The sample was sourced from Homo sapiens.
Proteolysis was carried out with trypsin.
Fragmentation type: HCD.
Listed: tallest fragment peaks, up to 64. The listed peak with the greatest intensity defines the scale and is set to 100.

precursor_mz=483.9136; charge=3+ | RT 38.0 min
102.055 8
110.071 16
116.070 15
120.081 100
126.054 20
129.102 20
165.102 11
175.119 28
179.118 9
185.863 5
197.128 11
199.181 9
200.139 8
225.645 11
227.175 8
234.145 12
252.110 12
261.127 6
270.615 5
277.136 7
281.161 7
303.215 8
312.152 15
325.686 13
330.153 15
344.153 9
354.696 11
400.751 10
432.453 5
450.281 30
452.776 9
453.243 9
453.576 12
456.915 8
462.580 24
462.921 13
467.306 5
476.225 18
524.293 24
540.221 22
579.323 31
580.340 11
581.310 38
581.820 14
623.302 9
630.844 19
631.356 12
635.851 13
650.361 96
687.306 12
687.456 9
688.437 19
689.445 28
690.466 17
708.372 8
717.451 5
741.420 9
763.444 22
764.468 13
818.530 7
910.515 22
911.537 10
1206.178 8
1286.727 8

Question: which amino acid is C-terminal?
R (arginine).

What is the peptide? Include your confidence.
{"(ac)-M(ox)VNHFIAEFKR": "almost certain"}

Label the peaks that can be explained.
120.081 [imm(F)] | 650.361 [y5] | 581.310 [y9^2] | 579.323 [y4] | 450.281 [y3] | 175.119 [y1] | 524.293 [y8^2] | 462.580 [parent-CH4SO^3] | 763.444 [y6] | 540.221 [b4] | 910.515 [y7] | 630.844 [y10^2] | 476.225 [b4-CH4SO] | 110.071 [imm(H)] | 325.686 [y5^2] | 252.110 [internal-NH] | 225.645 [y3^2] | 344.153 [b5^2] | 303.215 [y2] | 102.055 [imm(E)] | 281.161 [y4-H2O^2] | 261.127 [a2] | 270.615 [b4^2]

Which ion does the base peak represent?
What appears at m/z 120.081 is imm(F), namely the immonium ion of phenylalanine.

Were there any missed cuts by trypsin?
Yes, 1; the enzyme did not cut after K10.

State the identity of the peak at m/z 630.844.
m/z 630.844: y10^2, the last 10 residues (VNHFIAEFKR), charge 2+.